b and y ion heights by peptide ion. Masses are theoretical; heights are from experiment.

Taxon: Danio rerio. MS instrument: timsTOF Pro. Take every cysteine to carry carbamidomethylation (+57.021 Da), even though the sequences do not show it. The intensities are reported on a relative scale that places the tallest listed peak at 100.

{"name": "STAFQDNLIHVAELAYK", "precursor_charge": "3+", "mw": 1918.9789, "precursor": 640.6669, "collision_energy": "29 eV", "ions": [[191.1103, 42, "y3²⁺"], [310.1761, 56, "y2"], [381.2133, 21, "y3"], [407.1925, 52, "b4"], [465.7558, 52, "y8²⁺"], [522.2979, 41, "y9²⁺"], [535.2511, 45, "b5"], [564.2776, 38, "b10²⁺"], [578.8399, 47, "y10²⁺"], [623.3399, 27, "y5"], [635.8613, 100, "y11²⁺"], [693.3748, 43, "y12²⁺"], [694.3770, 34, "y6"], [757.4041, 59, "y13²⁺"], [764.3210, 40, "b7"], [793.4454, 26, "y7"], [830.9383, 23, "y14²⁺"], [866.4568, 59, "y15²⁺"], [877.4050, 53, "b8"], [916.9807, 33, "y16²⁺"], [930.5043, 14, "y8"], [1043.5884, 13, "y9"], [1385.7423, 10, "y12"], [1426.6962, 42, "b13"]]}

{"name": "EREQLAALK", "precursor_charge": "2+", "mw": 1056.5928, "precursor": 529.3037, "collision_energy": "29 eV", "ions": [[260.1969, 12, "y2"], [286.1510, 6, "b2"], [331.2340, 19, "y3"], [402.2711, 20, "y4"], [415.1936, 20, "b3"], [515.3552, 4, "y5"], [543.2521, 25, "b4"], [643.4138, 7, "y6"], [656.3362, 36, "b5"], [727.3734, 36, "b6"], [772.4564, 8, "y7"], [798.4105, 100, "b7"], [911.4945, 9, "b8"], [928.5574, 9, "y8"]]}

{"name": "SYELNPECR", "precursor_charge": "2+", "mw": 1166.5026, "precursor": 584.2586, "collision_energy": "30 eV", "ions": [[251.1026, 13, "b2"], [335.1496, 20, "y2"], [380.1452, 33, "b3"], [464.1922, 4, "y3"], [493.2293, 4, "b4"], [561.2449, 100, "y4"], [607.2722, 21, "b5"], [675.2879, 42, "y5"], [704.3250, 5, "b6"], [788.3719, 23, "y6"], [917.4146, 22, "y7"]]}

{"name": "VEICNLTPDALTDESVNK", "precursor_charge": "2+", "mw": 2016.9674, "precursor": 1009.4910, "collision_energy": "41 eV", "ions": [[229.1183, 71, "b2"], [261.1557, 96, "y2"], [342.2024, 47, "b3"], [360.2242, 98, "y3"], [447.2562, 90, "y4"], [502.2330, 43, "b4"], [576.2988, 59, "y5"], [616.2759, 84, "b5"], [691.3257, 92, "y6"], [729.3600, 24, "b6"], [792.3734, 84, "y7"], [830.4077, 78, "b7"], [905.4575, 53, "y8"], [1042.4874, 100, "b9"], [1188.5742, 69, "y11"], [1226.6085, 65, "b11"], [1289.6219, 49, "y12"], [1327.6562, 53, "b12"], [1402.7061, 20, "y13"], [1516.7489, 61, "y14"]]}

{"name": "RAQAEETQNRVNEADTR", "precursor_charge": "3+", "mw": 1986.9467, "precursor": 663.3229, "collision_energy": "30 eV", "ions": [[214.1242, 56, "b4²⁺"], [276.1666, 79, "y2"], [356.2041, 32, "b3"], [427.2412, 28, "b4"], [462.2307, 31, "y4"], [556.2838, 52, "b5"], [591.2733, 17, "y5"], [592.7920, 52, "b10²⁺"], [601.7972, 34, "y10²⁺"], [642.3262, 21, "b11²⁺"], [652.3211, 7, "y11²⁺"], [685.3264, 23, "b6"], [705.3162, 35, "y6"], [763.8690, 19, "b13²⁺"], [786.3741, 20, "b7"], [799.3875, 41, "b14²⁺"], [804.3846, 10, "y7"], [856.9010, 100, "b15²⁺"], [880.9116, 48, "y15²⁺"], [907.4248, 19, "b16²⁺"], [916.4301, 52, "y16²⁺"]]}

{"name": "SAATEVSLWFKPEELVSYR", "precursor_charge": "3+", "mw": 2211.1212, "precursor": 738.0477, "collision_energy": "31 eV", "ions": [[425.2143, 57, "y3"], [460.2038, 62, "b5"], [496.7560, 39, "y8²⁺"], [524.2827, 57, "y4"], [559.2722, 30, "b6"], [560.8035, 38, "y9²⁺"], [634.3377, 30, "y10²⁺"], [637.3668, 23, "y5"], [646.3043, 22, "b7"], [727.3774, 41, "y11²⁺"], [759.3883, 15, "b8"], [766.4094, 10, "y6"], [783.9194, 70, "y12²⁺"], [827.4354, 46, "y13²⁺"], [876.9696, 25, "y14²⁺"], [941.4909, 52, "y15²⁺"], [992.0148, 100, "y16²⁺"], [992.5048, 22, "y8"], [1027.5333, 75, "y17²⁺"], [1063.0519, 40, "y18²⁺"]]}

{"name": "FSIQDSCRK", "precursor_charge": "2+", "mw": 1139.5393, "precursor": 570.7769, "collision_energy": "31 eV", "ions": [[235.1077, 10, "b2"], [303.2139, 21, "y2"], [348.1918, 8, "b3"], [463.2446, 9, "y3"], [476.2504, 14, "b4"], [550.2766, 39, "y4"], [591.2773, 19, "b5"], [665.3035, 40, "y5"], [793.3621, 100, "y6"], [906.4462, 18, "y7"], [993.4782, 32, "y8"], [994.4411, 19, "b8"]]}

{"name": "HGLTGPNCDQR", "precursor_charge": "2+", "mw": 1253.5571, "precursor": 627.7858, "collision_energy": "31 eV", "ions": [[195.0876, 50, "b2"], [303.1775, 88, "y2"], [308.1717, 62, "b3"], [409.2194, 40, "b4"], [418.2045, 10, "y3"], [466.2408, 97, "b5"], [578.2351, 100, "y4"], [677.3365, 67, "b7"], [692.2781, 10, "y5"], [789.3308, 64, "y6"], [846.3523, 23, "y7"], [947.4000, 29, "y8"], [952.3942, 53, "b9"], [1060.4840, 13, "y9"], [1117.5055, 30, "y10"]]}

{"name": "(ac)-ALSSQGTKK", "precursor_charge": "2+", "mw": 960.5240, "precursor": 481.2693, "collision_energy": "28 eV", "ions": [[227.1390, 16, "b2"], [275.2078, 22, "y2"], [314.1711, 8, "b3"], [376.2554, 27, "y3"], [433.2769, 17, "y4"], [561.3355, 71, "y5"], [586.2831, 11, "b6"], [648.3675, 65, "y6"], [735.3995, 100, "y7"], [815.4258, 21, "b8"], [848.4836, 33, "y8"]]}

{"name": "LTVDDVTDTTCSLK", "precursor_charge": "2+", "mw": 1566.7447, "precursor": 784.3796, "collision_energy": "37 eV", "ions": [[215.1390, 85, "b2"], [314.2074, 35, "b3"], [347.2289, 46, "y3"], [429.2344, 53, "b4"], [507.2596, 12, "y4"], [544.2613, 100, "b5"], [608.3073, 24, "y5"], [643.3297, 73, "b6"], [709.3549, 44, "y6"], [744.3774, 31, "b7"], [824.3818, 50, "y7"], [859.4044, 41, "b8"], [925.4295, 50, "y8"], [1024.4979, 25, "y9"], [1139.5249, 36, "y10"], [1254.5519, 58, "y11"], [1353.6202, 22, "y12"]]}

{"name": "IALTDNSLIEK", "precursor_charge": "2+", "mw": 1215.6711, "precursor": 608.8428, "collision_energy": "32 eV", "ions": [[185.1284, 7, "b2"], [276.1554, 18, "y2"], [298.2125, 38, "b3"], [389.2395, 100, "y3"], [399.2602, 53, "b4"], [502.3235, 65, "y4"], [514.2872, 25, "b5"], [589.3555, 62, "y5"], [628.3301, 27, "b6"], [703.3985, 32, "y6"], [715.3621, 32, "b7"], [818.4254, 77, "y7"], [828.4462, 11, "b8"], [919.4731, 35, "y8"], [941.5302, 18, "b9"], [1032.5571, 88, "y9"], [1070.5729, 9, "b10"], [1103.5942, 76, "y10"]]}

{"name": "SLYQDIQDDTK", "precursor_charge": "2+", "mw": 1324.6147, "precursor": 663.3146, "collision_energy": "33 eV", "ions": [[201.1234, 97, "b2"], [248.1605, 52, "y2"], [363.1874, 82, "y3"], [364.1867, 59, "b3"], [478.2144, 95, "y4"], [492.2453, 47, "b4"], [606.2729, 74, "y5"], [607.2722, 71, "b5"], [719.3570, 47, "y6"], [720.3563, 65, "b6"], [834.3840, 88, "y7"], [962.4425, 59, "y8"], [963.4418, 14, "b8"], [1078.4688, 86, "b9"], [1125.5059, 100, "y9"]]}

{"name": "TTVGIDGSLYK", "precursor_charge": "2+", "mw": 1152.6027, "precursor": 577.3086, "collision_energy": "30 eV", "ions": [[203.1026, 65, "b2"], [302.1711, 64, "b3"], [310.1761, 68, "y2"], [359.1925, 57, "b4"], [423.2602, 47, "y3"], [472.2766, 39, "b5"], [567.3137, 43, "y5"], [587.3035, 24, "b6"], [682.3406, 76, "y6"], [795.4247, 37, "y7"], [852.4462, 100, "y8"], [951.5146, 16, "y9"], [1052.5623, 24, "y10"]]}